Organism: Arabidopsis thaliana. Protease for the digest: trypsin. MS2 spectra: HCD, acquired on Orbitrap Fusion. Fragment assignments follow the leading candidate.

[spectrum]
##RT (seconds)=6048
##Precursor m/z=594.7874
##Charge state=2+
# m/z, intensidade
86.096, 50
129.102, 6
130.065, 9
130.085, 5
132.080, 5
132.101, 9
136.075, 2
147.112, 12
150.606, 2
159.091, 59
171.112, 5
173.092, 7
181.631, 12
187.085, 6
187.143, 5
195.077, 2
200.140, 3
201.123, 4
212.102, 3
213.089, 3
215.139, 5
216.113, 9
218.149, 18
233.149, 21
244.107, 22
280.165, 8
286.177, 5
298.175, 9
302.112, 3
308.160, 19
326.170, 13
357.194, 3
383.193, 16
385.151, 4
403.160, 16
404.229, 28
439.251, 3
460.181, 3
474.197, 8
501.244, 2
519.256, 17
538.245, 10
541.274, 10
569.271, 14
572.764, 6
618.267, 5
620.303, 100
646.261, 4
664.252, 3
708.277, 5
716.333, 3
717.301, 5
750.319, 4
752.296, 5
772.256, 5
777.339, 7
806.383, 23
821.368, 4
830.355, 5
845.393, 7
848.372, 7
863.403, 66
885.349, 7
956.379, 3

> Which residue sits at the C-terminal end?
It is lysine (K).

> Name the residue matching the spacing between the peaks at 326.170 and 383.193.
Subtraction gives 57.023, which matches the residue mass of glycine (G) (57.021).

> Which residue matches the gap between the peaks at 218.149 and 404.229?
A difference of 186.080 is observed; it matches tryptophan (W), residue mass 186.079.

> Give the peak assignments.
- 86.096: immonium L/I
- 129.102: y1-H2O
- 130.085: y1-NH3
- 147.112: y1
- 159.091: immonium W
- 171.112: int. IG
- 187.143: int. TI-CO
- 195.077: b2-H2O
- 200.140: y2-H2O
- 201.123: y2-NH3
- 213.089: b2
- 215.139: int. TI
- 216.113: int. GW-CO
- 218.149: y2
- 244.107: int. GW
- 298.175: a3
- 302.112: int. DW
- 308.160: b3-H2O
- 326.170: b3
- 357.194: int. IGW
- 383.193: b4
- 385.151: int. WTD-H2O
- 403.160: int. WTD
- 404.229: y3
- 460.181: int. GWTD
- 474.197: int. TDWA
- 501.244: y4-H2O
- 519.256: y4
- 541.274: a5
- 569.271: b5
- 620.303: y5
- 806.383: y6
- 845.393: y7-H2O
- 863.403: y7

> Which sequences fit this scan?
[-17.0265]-QTIGWTDWAK, confident

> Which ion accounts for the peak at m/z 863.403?
m/z 863.403 corresponds to y7, i.e. the last 7 residues (GWTDWAK), charge 1+.